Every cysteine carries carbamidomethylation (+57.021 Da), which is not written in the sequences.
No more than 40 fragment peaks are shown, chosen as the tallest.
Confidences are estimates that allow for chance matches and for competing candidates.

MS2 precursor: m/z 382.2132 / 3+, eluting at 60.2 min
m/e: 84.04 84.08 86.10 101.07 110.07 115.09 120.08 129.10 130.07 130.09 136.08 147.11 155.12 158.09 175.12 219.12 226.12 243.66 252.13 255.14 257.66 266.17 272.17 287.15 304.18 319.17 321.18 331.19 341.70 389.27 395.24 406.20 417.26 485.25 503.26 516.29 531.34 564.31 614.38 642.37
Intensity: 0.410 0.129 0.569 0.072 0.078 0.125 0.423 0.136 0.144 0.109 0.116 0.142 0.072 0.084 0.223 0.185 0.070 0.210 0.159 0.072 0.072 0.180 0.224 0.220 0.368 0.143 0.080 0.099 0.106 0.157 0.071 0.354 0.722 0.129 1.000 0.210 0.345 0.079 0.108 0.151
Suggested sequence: FRLPQPSSGR
Assignment confidence: near certain
Mods: none
Error: +2.5 ppm
Bonds covered: 7 of 9
Taxon: Mus musculus
Residues whose order the peaks leave open: F1-R2, S8-G9
Fragment matches: 84.04 = Imm-Q-NH3 | 86.10 = Imm-L/I | 101.07 = Imm-Q | 120.08 = Imm-F | 158.09 = y1-NH3 | 175.12 = y1 | 226.12 = int(PQ) | 252.13 = y5++ | 257.66 = b4++ | 287.15 = b2-NH3 | 304.18 = b2 | 319.17 = y3 | 389.27 = a3 | 406.20 = y4 | 417.26 = b3 | 485.25 = y5-H2O | 503.26 = y5 | 614.38 = a5 | 642.37 = b5

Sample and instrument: Taxon: Mus musculus. Enzymatic digestion was performed using trypsin. Fragmentation was carried out by HCD, with Q Exactive Plus as the instrument.